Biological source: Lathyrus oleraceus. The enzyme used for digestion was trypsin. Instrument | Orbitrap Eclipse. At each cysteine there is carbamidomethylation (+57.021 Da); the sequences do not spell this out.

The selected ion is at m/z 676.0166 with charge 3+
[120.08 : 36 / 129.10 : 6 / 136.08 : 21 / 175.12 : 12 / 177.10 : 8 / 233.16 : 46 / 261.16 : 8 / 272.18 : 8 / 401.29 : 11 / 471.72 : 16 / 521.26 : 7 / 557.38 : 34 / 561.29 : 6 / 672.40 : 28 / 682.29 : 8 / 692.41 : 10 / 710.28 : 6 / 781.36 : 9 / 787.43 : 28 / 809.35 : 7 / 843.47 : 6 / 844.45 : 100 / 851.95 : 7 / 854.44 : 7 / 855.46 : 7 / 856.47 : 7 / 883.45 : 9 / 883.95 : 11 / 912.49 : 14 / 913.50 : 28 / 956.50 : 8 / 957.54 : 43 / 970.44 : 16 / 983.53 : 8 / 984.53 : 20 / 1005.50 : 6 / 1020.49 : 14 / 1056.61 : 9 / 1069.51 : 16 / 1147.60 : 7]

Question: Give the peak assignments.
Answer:
m/z 175.12: y1 +R
m/z 401.29: y3 +LL
m/z 557.38: y5 +GV
m/z 672.40: y6 +D
m/z 787.43: y7 +N[+0.9840]
m/z 844.45: y8 +G
m/z 957.54: y9 +L
m/z 1056.61: y10 +V
m/z 883.45: y16++
m/z 261.16: b2 +FI
m/z 970.44: b8
m/z 1069.51: b9 +V
m/z 1005.50: b9-CH4SO
m/z 233.16: a2
m/z 120.08: immonium F
m/z 883.95: y16++ 13C

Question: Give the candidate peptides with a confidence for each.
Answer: FIDDKM[+15.9949]GFVLGN[+0.9840]DGVLLR
Certainty: high

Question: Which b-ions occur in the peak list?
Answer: b2, b8 and b9.

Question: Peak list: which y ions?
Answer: y1, y3, y5, y6, y7, y8, y9, y10 and y16.